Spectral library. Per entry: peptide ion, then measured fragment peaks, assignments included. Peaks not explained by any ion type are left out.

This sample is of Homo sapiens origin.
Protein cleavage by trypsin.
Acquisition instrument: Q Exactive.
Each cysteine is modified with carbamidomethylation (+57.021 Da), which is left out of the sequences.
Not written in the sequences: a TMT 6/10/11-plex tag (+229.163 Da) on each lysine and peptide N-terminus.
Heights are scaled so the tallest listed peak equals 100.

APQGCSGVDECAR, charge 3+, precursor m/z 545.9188
112.087: 14 imm R-NH3; 133.043: 31 imm C(cam); 158.092: 29 y1-NH3;
175.119: 100 y1; 230.170: 100 whole tag; 246.156: 7 y2;
273.212: 26 a1; 283.140: 6 int(PQG); 301.207: 89 b1;
389.159: 9 y3-NH3; 398.260: 6 b2; 405.107: 7 int(DEC);
406.186: 19 y3; 498.323: 12 a3; 526.318: 35 b3;
535.229: 38 y4; 566.311: 9 b4-NH3; 583.339: 35 b4;
650.255: 44 y5; 749.326: 8 y6; 806.344: 16 y7;
893.374: 18 y8
Estimated probability: 99%

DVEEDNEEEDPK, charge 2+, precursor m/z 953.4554
230.170: 62 whole tag; 345.197: 42 b1; 376.275: 21 y1;
416.269: 6 a2; 444.265: 12 b2; 473.327: 100 y2;
545.313: 5 a3; 573.308: 14 b3; 702.348: 7 b4;
817.376: 15 b5; 931.417: 4 b6; 1433.568: 6 b10
Estimated probability: 99%

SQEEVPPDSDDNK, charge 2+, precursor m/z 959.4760
230.170: 100 whole tag; 289.207: 6 a1; 317.202: 8 b1;
376.275: 49 y1; 445.260: 9 b2; 473.295: 4 y2-NH3;
490.317: 23 y2; 546.307: 6 a3; 574.302: 25 b3;
605.344: 8 y3; 627.226: 5 int(PPDSDD); 675.350: 24 a4;
703.345: 72 b4; 774.419: 11 a5; 802.411: 15 b5;
807.407: 7 y5; 922.432: 7 y6; 1019.483: 4 y7;
1098.523: 4 y8-H2O; 1116.532: 18 y8
Estimated probability: 99%